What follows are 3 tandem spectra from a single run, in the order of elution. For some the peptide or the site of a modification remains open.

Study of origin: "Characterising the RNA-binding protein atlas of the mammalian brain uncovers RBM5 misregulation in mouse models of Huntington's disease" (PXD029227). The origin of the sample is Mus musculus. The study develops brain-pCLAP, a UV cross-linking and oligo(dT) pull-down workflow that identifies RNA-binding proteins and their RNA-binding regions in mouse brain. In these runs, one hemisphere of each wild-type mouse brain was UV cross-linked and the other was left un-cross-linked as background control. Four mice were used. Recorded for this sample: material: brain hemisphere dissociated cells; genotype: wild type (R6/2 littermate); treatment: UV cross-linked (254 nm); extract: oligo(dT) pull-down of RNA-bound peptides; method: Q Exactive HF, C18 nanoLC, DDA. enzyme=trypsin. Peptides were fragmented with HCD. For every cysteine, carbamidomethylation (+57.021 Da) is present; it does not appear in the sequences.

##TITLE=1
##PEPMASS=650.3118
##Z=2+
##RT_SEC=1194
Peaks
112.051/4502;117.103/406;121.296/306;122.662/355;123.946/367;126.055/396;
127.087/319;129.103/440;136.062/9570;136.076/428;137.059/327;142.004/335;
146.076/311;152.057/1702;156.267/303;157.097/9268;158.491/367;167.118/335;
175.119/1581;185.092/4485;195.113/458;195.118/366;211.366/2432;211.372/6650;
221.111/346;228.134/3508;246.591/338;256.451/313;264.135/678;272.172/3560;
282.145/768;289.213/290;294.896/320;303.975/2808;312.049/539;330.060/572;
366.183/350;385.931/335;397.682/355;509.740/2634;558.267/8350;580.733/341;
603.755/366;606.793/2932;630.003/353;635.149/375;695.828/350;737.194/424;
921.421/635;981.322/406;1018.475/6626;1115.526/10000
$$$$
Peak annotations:
y(1)	175.119
y(8)	921.421
y(9)	1018.475
y(9)++	509.740
y(10)	1115.526
y(10)++	558.267
y(11)++	606.793
b(2)	185.092
b(3)	282.145
b(3)-H2O	264.135
a(2)	157.097
internal-PP-CO	167.118
internal-PP	195.113
internal-LN	228.134
Suggested sequence: SPPPGM[Dioxidation]GLNQNR
Chance of being right: 0.40
Other possibilities: none
Neutral mass: 1298.609 Da

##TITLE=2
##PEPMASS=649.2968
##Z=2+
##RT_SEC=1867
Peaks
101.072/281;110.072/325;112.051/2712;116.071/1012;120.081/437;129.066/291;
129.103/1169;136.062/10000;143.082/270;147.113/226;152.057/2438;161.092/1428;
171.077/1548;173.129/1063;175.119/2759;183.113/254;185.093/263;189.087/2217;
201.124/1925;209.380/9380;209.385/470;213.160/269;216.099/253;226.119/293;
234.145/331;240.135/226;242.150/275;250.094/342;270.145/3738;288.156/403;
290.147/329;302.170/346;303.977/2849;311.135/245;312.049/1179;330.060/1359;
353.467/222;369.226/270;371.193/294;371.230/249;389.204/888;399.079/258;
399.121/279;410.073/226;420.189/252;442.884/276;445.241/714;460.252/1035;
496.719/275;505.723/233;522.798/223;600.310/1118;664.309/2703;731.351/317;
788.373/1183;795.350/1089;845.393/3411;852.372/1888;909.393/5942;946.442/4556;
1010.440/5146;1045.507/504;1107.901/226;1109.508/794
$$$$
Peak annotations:
y(1)	175.119
y(2)	290.147
y(4)	460.252
y(6)	664.309
y(7)	795.350
y(8)	852.372
y(9)	909.393
y(10)	1010.440
y(10)++	505.723
y(11)	1109.508
b(2)	189.087
b(3)	288.156
b(4)	389.204
y(6)-CH4SO	600.310
y(7)-CH4SO	731.351
y(8)-CH4SO	788.373
y(9)-CH4SO	845.393
y(10)-CH4SO	946.442
y(10)-H2O++	496.719
y(11)-CH4SO	1045.507
b(2)-H2O	171.077
b(3)-H2O	270.145
b(4)-H2O	371.193
a(2)	161.092
internal-TGG	216.099
internal-TVT	302.170
Suggested sequence: STVTGGMGM[Oxidation]GLDR
Chance of being right: 0.98
Other possibilities: none
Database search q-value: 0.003
Neutral mass: 1296.579 Da
Order taken from the database: S1-T2, G8-M9, G10-L11

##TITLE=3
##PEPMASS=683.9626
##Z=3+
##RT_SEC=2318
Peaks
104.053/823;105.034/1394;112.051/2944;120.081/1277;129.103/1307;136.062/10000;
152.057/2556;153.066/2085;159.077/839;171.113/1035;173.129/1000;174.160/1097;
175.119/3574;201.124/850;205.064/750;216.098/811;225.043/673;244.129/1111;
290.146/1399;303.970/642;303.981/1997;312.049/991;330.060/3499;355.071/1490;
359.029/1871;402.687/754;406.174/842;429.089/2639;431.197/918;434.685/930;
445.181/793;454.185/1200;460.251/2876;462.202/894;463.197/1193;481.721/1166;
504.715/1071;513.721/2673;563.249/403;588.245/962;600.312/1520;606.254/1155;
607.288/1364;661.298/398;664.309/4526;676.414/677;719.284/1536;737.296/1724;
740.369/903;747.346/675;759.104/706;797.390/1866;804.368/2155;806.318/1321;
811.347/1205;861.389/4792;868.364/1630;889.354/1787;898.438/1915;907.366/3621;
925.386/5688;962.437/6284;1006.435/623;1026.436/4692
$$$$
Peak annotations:
y(1)	175.119
y(2)	290.146
y(4)	460.251
y(7)	811.347
y(7)++	406.174
y(8)	868.364
y(8)++	434.685
y(9)++	463.197
y(10)	1026.436
y(10)++	513.721
b(2)	171.113
b(5)	462.202
b(7)	606.254
b(8)	737.296
y(10)-H2O++	504.715
b(7)-H2O	588.245
b(8)-H2O	719.284
b(9)-H2O	806.318
b(10)-H2O	907.366
b(11)-H2O	1006.435
internal-TGG	216.098
Imm-M	104.053
Suggested sequence: LGGSM[Oxidation]SGMSTVTGGM[Dioxidation]GMGLDR
Chance of being right: 0.60
Other possibilities: LGGSM[Oxidation]SGMSTVTGGMGM[Dioxidation]GLDR (0.30)
Neutral mass: 2048.866 Da